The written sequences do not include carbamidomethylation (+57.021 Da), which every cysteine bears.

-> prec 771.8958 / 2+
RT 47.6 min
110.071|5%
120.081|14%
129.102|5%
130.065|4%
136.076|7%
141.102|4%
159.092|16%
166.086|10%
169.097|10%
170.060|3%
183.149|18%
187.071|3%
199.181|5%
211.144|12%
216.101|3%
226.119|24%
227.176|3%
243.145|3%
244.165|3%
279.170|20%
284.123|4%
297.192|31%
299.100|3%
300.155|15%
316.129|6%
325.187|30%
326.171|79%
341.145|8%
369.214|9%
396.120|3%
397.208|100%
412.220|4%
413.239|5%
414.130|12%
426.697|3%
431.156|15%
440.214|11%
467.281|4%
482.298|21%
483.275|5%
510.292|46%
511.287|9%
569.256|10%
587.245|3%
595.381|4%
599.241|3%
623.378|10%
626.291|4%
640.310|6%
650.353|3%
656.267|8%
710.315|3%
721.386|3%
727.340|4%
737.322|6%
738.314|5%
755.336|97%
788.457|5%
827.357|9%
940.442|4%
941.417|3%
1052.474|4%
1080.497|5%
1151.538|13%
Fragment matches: 166.086 (y1 +F); 279.170 (y2 +I); 788.457 (y7); 316.129 (b2 +WE); 431.156 (b3 +D); 599.241 (b5 +PA); 656.267 (b6 +G); 755.336 (b7 +V); 1080.497 (b10 +PID); 1151.538 (b11 +A); 737.322 (b7-H2O); 727.340 (a7); 226.119 (internal-PAG); 284.123 (internal-DPA); 300.155 (internal-IDA); 325.187 (internal-PAGV); 326.171 (internal-PID); 341.145 (internal-DPAG); 397.208 (internal-PIDA); 413.239 (internal-IDAI); 510.292 (internal-PIDAI); 623.378 (internal-PIDAII); 120.081 (imm F); 159.092 (imm W)
Best candidate: WEDPAGVPIDAIIF (0.99)
PTMs: none; Backbone bonds with an ion: 9 of 13; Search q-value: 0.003

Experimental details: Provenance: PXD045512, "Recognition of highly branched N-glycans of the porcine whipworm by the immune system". Taxon: Trichuris suis. The protease used was trypsin. The experiment used Q Exactive as its mass spectrometer.